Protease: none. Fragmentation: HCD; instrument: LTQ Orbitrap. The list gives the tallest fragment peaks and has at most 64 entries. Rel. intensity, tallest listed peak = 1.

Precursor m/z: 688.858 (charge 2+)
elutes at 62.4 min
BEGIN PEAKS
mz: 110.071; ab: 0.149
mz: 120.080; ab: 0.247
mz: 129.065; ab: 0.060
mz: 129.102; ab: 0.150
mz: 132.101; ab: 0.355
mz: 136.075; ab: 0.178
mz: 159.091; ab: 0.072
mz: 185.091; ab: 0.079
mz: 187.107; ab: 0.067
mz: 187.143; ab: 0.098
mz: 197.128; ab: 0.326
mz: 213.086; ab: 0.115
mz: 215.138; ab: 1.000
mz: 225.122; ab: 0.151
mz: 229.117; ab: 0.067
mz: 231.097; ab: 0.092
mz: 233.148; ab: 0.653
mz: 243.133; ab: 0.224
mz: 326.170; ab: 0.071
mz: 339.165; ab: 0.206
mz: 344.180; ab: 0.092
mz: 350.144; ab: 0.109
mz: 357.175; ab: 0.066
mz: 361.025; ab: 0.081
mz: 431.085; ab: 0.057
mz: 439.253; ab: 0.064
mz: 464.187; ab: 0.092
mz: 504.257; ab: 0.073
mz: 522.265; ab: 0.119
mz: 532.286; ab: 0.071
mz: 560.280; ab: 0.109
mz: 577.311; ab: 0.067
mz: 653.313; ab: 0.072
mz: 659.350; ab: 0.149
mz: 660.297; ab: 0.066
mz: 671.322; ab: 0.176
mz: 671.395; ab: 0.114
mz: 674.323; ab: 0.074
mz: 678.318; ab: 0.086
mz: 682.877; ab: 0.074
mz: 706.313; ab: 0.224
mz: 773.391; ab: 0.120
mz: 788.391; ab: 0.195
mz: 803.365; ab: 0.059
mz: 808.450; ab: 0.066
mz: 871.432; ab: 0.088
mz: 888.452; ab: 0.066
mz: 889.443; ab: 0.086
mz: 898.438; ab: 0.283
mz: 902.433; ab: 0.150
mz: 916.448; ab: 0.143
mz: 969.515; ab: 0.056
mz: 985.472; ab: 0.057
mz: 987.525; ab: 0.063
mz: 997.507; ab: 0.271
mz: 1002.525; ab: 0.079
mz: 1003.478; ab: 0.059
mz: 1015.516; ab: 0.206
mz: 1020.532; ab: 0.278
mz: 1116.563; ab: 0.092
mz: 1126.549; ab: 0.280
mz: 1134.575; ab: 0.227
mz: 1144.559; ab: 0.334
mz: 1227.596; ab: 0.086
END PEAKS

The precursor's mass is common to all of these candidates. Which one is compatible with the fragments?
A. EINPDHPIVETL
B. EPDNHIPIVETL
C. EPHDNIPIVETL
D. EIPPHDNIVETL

The answer is A. Matches (b and y ions) = 13 for A, 8 for B, 8 for C and 8 for D.

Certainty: confident
Fragment matches:
ion	m/z
y1	132.101
y2	233.148
y6	671.395
y7	808.450
y9	1020.532
y10	1134.575
b2	243.133
b3	357.175
b6	706.313
b7	803.365
b8	916.448
b9	1015.516
b10	1144.559
y3-H2O	344.180
y9-H2O	1002.525
y10-H2O	1116.563
b2-H2O	225.122
b3-H2O	339.165
b8-H2O	898.438
b9-H2O	997.507
b10-H2O	1126.549
b11-H2O	1227.596
a2	215.138
a6	678.318
a8	888.452
a9	987.525
internal PD-CO	185.091
internal PD	213.086
internal VE	229.117
internal ET	231.097
internal PDH	350.144
internal PIVE	439.253
internal NPDH	464.187
internal PDHPI	560.280
internal PDHPIV	659.350
immonium H	110.071